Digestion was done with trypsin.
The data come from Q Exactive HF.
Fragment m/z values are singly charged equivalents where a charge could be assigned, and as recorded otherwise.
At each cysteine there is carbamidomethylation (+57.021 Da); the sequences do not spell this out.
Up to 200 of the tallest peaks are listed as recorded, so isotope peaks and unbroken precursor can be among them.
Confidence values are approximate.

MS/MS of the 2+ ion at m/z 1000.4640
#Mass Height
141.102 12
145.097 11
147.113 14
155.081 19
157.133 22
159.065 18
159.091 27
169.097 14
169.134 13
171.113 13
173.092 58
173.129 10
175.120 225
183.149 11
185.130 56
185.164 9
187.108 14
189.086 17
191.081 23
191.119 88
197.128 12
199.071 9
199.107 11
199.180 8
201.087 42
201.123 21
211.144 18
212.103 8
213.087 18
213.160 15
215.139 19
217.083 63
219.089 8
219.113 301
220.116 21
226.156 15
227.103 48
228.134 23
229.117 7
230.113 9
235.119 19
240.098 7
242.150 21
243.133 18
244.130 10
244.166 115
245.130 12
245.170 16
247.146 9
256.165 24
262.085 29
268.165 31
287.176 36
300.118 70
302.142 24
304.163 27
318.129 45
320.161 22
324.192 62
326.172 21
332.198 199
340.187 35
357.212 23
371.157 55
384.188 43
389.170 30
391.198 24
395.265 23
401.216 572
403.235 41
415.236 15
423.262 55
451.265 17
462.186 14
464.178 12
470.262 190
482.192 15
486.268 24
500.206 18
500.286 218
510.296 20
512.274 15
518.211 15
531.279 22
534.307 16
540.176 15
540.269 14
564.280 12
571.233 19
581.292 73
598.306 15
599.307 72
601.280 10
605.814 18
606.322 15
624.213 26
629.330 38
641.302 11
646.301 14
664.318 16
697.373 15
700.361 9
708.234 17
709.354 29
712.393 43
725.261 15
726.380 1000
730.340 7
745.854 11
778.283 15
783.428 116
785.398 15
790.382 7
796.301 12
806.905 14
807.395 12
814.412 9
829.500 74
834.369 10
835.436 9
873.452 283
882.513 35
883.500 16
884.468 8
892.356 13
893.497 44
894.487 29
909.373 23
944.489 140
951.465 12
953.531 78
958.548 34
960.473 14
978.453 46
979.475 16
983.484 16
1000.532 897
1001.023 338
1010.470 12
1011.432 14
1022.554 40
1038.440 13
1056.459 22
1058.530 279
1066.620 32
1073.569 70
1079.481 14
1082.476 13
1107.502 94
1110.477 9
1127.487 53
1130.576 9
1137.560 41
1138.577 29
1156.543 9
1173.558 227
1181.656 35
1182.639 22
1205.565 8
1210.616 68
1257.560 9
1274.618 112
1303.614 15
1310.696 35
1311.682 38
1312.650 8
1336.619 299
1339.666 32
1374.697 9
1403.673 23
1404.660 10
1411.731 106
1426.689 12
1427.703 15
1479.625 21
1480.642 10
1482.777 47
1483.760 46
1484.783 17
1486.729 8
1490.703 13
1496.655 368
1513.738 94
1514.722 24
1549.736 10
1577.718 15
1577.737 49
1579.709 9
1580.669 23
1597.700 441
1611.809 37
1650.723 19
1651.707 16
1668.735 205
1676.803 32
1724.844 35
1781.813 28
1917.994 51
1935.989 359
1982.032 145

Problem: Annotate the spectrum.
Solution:
| m/z | ion |
|---|---|
| 726.380 | y6 |
| 401.216 | y3 |
| 1597.700 | y13 |
| 1496.655 | y12 |
| 219.113 | b2 |
| 1336.619 | y11 |
| 873.452 | y7 |
| 1058.530 | y9 |
| 1173.558 | y10 |
| 175.120 | y1 |
| 500.286 | y4 |
| 1668.735 | y14 |
| 332.198 | b3 |
| 944.489 | y8 |
| 191.119 | a2 |
| 173.092 | int. AT |
| 185.130 | int. AL |
| 1127.487 | b10 |
| 227.103 | int. PE |
| 384.188 | y3-NH3 |
| 403.235 | b4 |
| 629.330 | y5 |
| 262.085 | int. TC |
| 709.354 | y6-NH3 |
| 1781.813 | y15 |
| 304.163 | y2 |
| 486.268 | b5-H2O |
| 256.165 | int. ALA |
| 1580.669 | y13-NH3 |
| 357.212 | int. ALAT |
| 1056.459 | b9 |
| 157.133 | int. AL-CO |
| 326.172 | int. PEV |
| 220.116 | b2 isotope |
| 1479.625 | y12-NH3 |
| 155.081 | int. AT-H2O |
| 1650.723 | y14-H2O |
| 664.318 | b6 |
| 1651.707 | y14-NH3 |
| 540.176 | int. TCYD |
| 646.301 | b6-H2O |
| 169.134 | int. VP-CO |
| 1038.440 | b9-H2O |
| 245.130 | int. FP |
| 197.128 | int. VP |
| 464.178 | int. YDNA |
| 199.107 | int. PE-CO |
| 145.097 | int. AT-CO |

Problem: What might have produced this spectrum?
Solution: FALATCYDNAFPEVPER
Assignment confidence: 99%

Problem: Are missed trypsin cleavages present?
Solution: No, none.

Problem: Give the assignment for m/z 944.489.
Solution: m/z 944.489 represents y8, namely the last 8 residues (AFPEVPER), charge 1+.

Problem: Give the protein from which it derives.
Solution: Carbon-nitrogen hydrolase (SRIMR7_28125, A0ABY3Z6S5), residues 145 to 161.